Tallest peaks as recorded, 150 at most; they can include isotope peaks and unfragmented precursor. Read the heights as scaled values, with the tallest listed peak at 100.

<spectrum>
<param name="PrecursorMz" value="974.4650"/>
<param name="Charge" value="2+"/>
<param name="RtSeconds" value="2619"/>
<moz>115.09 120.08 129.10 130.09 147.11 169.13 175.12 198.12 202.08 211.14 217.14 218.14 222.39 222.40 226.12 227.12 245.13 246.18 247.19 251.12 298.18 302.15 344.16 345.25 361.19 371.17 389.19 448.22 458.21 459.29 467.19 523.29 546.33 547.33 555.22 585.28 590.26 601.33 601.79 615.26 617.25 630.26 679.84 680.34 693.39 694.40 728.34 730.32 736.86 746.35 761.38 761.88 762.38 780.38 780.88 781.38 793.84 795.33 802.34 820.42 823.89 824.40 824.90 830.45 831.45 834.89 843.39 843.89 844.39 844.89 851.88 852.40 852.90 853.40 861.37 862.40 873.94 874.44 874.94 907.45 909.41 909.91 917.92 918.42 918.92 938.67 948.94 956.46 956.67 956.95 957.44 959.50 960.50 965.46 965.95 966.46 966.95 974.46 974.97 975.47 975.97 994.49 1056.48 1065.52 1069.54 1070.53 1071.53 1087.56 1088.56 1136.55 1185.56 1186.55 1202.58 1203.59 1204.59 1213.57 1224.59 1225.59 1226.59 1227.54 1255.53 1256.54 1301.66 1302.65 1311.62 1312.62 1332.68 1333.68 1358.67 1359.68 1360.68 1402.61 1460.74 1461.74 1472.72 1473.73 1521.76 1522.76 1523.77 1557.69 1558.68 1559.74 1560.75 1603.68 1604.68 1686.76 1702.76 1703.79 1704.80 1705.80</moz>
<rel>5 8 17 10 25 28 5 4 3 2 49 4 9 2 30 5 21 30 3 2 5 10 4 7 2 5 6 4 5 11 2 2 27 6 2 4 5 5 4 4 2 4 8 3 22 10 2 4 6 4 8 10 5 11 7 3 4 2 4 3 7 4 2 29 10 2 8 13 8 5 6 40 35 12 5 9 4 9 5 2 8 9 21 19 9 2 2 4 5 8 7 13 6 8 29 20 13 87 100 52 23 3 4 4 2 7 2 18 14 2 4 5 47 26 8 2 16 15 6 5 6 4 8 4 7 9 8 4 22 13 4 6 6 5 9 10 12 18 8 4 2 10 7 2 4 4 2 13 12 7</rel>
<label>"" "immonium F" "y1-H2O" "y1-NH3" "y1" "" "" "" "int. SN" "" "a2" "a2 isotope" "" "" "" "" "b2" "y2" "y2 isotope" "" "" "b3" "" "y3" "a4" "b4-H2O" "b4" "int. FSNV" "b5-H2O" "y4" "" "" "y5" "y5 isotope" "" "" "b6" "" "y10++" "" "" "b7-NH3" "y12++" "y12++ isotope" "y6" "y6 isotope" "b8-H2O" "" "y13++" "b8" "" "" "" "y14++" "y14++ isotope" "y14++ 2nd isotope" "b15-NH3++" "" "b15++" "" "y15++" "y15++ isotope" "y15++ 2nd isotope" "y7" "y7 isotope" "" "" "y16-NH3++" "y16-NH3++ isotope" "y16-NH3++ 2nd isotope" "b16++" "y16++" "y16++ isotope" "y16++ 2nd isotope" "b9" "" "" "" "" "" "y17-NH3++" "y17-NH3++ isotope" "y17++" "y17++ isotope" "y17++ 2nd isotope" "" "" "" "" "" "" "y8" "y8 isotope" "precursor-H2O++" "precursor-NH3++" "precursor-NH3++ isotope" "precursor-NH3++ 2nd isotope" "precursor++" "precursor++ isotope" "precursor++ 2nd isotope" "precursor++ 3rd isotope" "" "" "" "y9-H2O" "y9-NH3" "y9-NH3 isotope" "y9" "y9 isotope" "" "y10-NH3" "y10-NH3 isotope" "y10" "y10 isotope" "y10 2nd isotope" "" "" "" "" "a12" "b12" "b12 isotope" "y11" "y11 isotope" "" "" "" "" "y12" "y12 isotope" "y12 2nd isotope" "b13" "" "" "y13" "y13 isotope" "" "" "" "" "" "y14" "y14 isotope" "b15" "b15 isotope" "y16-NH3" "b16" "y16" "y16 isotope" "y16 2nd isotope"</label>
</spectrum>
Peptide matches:
1. IMGSSNGVDQEHFSNVVK (99%)
Mods: none | Precursor error: -0.1 ppm | Matched intensity: 77% | Source protein: Tropomodulin-3 (TMOD3, Q9NYL9) | Position in protein: 152-169 | Taxon: Homo sapiens

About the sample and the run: Sample from Homo sapiens. Conditions of this sample: material: kidney tissue; method: LC-MS/MS, Q Exactive HF. Ions fragmented via HCD.